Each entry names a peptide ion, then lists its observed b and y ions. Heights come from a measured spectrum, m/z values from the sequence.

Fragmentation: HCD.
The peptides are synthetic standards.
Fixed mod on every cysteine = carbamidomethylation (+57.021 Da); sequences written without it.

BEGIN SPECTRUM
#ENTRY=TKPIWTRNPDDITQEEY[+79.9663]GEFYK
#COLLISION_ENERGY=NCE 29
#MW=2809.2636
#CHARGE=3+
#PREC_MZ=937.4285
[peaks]
1486.61 / 5 (y11)
1373.53 / 11 (y10)
1291.07 / 100 (y20++)
1251.05 / 3 (b20++)
1186.00 / 25 (y18++)
1177.52 / 8 (b19++)
1144.42 / 8 (y8)
1092.96 / 4 (y17++)
1084.49 / 3 (b17++)
1015.38 / 9 (y7)
907.36 / 4 (y14++)
898.45 / 3 (b15++)
886.34 / 9 (y6)
769.90 / 4 (b13++)
719.38 / 8 (b12++)
687.27 / 5 (y10++)
662.84 / 7 (b11++)
643.31 / 6 (y5)
636.74 / 2 (y9++)
605.32 / 3 (b10++)
586.29 / 2 (y4)
457.24 / 10 (y3)
327.20 / 2 (b3)
310.18 / 10 (y2)
230.15 / 39 (b2)
147.11 / 6 (y1)
END SPECTRUM

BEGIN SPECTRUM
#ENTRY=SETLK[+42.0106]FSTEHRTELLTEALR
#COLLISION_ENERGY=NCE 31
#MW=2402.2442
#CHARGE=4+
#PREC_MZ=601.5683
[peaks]
1045.59 / 4 (y9)
1043.57 / 2 (y17++)
987.03 / 60 (y16++)
901.97 / 100 (y15++)
851.43 / 6 (b14++)
828.44 / 65 (y14++)
815.50 / 7 (y7)
794.88 / 2 (b13++)
784.92 / 19 (y13++)
734.40 / 13 (y12++)
729.73 / 30 (y18+++)
702.41 / 9 (y6)
696.05 / 17 (y17+++)
669.88 / 29 (y11++)
658.35 / 45 (y16+++)
601.65 / 15 (y15+++)
601.32 / 86 (b5)
589.33 / 35 (y5)
552.63 / 2 (y14+++)
488.28 / 15 (y4)
359.24 / 16 (y3)
318.13 / 7 (b3)
301.16 / 2 (b5++)
295.17 / 3 (y5++)
288.20 / 1 (y2)
217.08 / 45 (b2)
175.12 / 8 (y1)
END SPECTRUM

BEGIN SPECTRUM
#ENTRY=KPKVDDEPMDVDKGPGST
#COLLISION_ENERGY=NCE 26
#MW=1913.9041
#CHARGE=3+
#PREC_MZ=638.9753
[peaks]
1155.54 / 6 (b10)
1103.50 / 11 (y11)
1040.51 / 7 (b9)
1006.45 / 23 (y10)
898.43 / 23 (b17++)
893.91 / 14 (y17++)
875.41 / 89 (y9)
854.91 / 11 (b16++)
826.40 / 5 (b15++)
812.41 / 84 (b7)
777.88 / 9 (b14++)
760.38 / 44 (y8)
685.32 / 10 (b12++)
683.37 / 11 (b6)
661.32 / 63 (y7)
627.81 / 20 (b11++)
578.27 / 70 (b10++)
552.26 / 100 (y11++)
546.29 / 15 (y6)
520.76 / 36 (b9++)
455.24 / 91 (b8++)
453.32 / 4 (b4)
418.19 / 13 (y5)
406.71 / 16 (b7++)
380.70 / 3 (y8++)
361.17 / 7 (y4)
342.19 / 7 (b6++)
226.15 / 11 (b2)
207.10 / 7 (y2)
120.07 / 23 (y1)
END SPECTRUM